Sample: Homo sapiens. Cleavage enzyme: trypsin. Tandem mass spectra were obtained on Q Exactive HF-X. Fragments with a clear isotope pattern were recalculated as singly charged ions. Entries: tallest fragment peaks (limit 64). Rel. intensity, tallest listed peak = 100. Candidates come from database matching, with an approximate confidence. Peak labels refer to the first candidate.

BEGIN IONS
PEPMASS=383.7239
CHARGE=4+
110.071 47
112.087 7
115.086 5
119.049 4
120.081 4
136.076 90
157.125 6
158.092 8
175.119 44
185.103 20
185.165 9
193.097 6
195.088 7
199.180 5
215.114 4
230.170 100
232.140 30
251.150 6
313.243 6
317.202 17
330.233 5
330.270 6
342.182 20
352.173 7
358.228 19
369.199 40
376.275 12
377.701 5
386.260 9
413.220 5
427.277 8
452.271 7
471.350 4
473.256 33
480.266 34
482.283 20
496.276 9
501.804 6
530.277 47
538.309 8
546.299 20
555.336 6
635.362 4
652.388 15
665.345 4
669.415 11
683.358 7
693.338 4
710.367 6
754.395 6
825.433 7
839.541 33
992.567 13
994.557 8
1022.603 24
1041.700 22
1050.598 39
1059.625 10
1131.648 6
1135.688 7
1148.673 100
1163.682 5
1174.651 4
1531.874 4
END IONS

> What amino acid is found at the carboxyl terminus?
That is arginine (R).

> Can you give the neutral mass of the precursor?
Evaluating 4 × (m/z − 1.00728) gives 1530.866 Da.

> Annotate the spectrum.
{"175.119": "y1 +R", "232.140": "y2 +G", "369.199": "y3 +H", "185.103": "y3++", "482.283": "y4 +L", "839.541": "y5 +K[TMT6plex]", "501.804": "y6++ +Y", "1059.625": "y7 +G", "1174.651": "y8 +D", "358.228": "b1 +[TMT6plex]-Q", "473.256": "b2 +D", "530.277": "b3 +G", "693.338": "b4 +Y", "1050.598": "b5 +K[TMT6plex]", "1163.682": "b6 +L", "158.092": "y1-NH3", "215.114": "y2-NH3", "352.173": "y3-NH3", "330.233": "a1", "665.345": "a4", "1022.603": "a5", "1135.688": "a6", "1531.874": "p", "195.088": "HG internal", "251.150": "LH internal", "471.350": "K[TMT6plex]L internal", "110.071": "H immonium", "112.087": "R-NH3 immonium", "136.076": "Y immonium", "230.170": "intact tag"}

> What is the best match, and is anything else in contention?
[TMT6plex]-QDGYK[TMT6plex]LHGR
Estimated probability: 99%

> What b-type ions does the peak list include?
b1, b2, b3, b4, b5 and b6.

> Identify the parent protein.
GrpE protein homolog 2, mitochondrial (GRPEL2, Q8TAA5), residues 200 to 208.

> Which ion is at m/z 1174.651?
The signal at m/z 1174.651 corresponds to y8, namely the last 8 residues (DGYKLHGR), charge 1+.

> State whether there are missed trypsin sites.
1: after K5.